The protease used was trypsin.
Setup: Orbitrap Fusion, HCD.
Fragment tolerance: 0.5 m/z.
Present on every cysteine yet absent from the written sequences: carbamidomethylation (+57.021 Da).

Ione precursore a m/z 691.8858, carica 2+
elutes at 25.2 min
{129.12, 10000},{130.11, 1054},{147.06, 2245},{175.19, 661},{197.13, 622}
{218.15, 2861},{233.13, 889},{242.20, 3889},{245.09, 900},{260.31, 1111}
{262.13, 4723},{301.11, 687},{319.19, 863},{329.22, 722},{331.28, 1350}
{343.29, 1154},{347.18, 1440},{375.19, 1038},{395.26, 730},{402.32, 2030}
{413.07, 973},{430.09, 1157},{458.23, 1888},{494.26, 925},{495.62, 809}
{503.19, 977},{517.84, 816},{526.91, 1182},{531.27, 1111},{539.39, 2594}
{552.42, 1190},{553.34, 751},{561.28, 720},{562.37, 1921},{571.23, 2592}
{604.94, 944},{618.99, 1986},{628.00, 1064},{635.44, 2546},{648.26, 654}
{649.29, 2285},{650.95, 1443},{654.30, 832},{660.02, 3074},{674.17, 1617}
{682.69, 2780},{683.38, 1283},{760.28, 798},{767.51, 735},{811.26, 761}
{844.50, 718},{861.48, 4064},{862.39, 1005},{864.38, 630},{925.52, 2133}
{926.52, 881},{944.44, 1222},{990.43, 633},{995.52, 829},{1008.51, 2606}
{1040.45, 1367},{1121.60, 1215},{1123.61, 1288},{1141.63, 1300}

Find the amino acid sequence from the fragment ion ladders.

Neutral mass 1381.757 Da (precursor m/z 691.8858, 2+).

We read the y series from the C-terminus, starting from water plus a proton (19.018):
y1 147.06: +128.04 = K/Q
y2 260.31: +113.25 = L/I
y3 331.28: +70.97 = A
y4 402.32: +71.04 = A
y5 539.39: +137.07 = H
y6 654.30: +114.91 = D
y7 767.51: +113.21 = L/I
y9 925.52: +158.01 = possibly A + S, or G + T (order not shown)
y10 1040.45: +114.93 = D
y11 1141.63: +101.18 = T
From the final y ion to the whole peptide (MH+): 241.13 = possibly K/Q + L/I (order not shown)

b series from the N-terminal end, starting value H+ (1.007):
b2 242.20: +241.19 = possibly K/Q + L/I (order not shown)
b3 343.29: +101.09 = T
b4 458.23: +114.94 = D
b ion 844.50: +386.27 = an unresolved gap
b ion 1123.61: +279.11 = an unresolved gap
Remainder from the last b ion to MH+ minus water: 241.14 = possibly K/Q + L/I (order not shown)

Partial sequence: [241.19 Da]TD[158.01 Da]LDHAAL(K/Q). Each L may be isoleucine.

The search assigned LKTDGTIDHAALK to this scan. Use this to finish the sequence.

241.19 = LK (calculated 241.179)
158.01 = GT (calculated 158.069)
Whole peptide: calculated 1381.757 Da, measured 1381.757.

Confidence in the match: very strong
Ion assignments: 129.12 [y1-H2O]; 147.06 [y1]; 242.20 [b2]; 260.31 [y2]; 331.28 [y3]; 343.29 [b3]; 402.32 [y4]; 458.23 [b4]; 526.91 [b10^2]; 539.39 [y5]; 562.37 [b11^2 or y11-H2O^2]; 571.23 [y11^2]; 618.99 [b12^2]; 635.44 [y12^2]; 654.30 [y6]; 767.51 [y7]; 844.50 [b8]; 925.52 [y9]; 926.52 [y9 13C]; 1040.45 [y10]; 1123.61 [b11]; 1141.63 [y11]